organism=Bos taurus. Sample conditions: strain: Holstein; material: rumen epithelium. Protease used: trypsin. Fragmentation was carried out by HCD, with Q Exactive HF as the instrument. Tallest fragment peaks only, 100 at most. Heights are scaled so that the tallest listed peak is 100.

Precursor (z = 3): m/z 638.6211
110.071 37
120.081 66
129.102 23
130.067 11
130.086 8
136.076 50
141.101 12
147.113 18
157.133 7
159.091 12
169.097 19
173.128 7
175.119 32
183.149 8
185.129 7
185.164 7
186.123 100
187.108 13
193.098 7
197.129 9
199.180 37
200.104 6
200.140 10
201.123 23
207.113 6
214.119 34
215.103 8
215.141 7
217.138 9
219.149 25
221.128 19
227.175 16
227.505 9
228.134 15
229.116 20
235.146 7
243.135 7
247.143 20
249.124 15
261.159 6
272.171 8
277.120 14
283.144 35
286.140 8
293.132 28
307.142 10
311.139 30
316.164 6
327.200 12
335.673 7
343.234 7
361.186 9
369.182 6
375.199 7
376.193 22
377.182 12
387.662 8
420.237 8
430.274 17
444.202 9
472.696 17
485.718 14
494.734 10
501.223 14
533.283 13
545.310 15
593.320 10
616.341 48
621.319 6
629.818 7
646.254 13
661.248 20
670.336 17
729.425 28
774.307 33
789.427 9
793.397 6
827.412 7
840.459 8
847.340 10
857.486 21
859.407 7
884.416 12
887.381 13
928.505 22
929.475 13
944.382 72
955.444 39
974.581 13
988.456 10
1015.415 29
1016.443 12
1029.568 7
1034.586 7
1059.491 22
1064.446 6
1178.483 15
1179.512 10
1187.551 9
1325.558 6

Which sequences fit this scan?
NVFVEFYAPWC[Carbamidomethyl]GHC[Carbamidomethyl]K
Match probability: 99%
Runners-up: none found

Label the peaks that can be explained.
mz,ion
147.113,y1
307.142,y2
444.202,y3
501.223,y4
661.248,y5
847.340,y6
944.382,y7
472.696,y7 2+
1015.415,y8
1178.483,y9
1325.558,y10
214.119,b2
361.186,b3
129.102,y1-H2O
130.086,y1-NH3
186.123,a2
110.071,Imm-H
120.081,Imm-F
136.076,Imm-Y
159.091,Imm-W
Likely interfering peptide: C[Carbamidomethyl]DRVDQLTAQLADLAAR, charge 3, m/z 639.33; its peaks: y1 175.119, y4 430.274, y6 616.341, y7 729.425, y8 857.486, y10 1029.568, b9 1059.491, b10 1187.551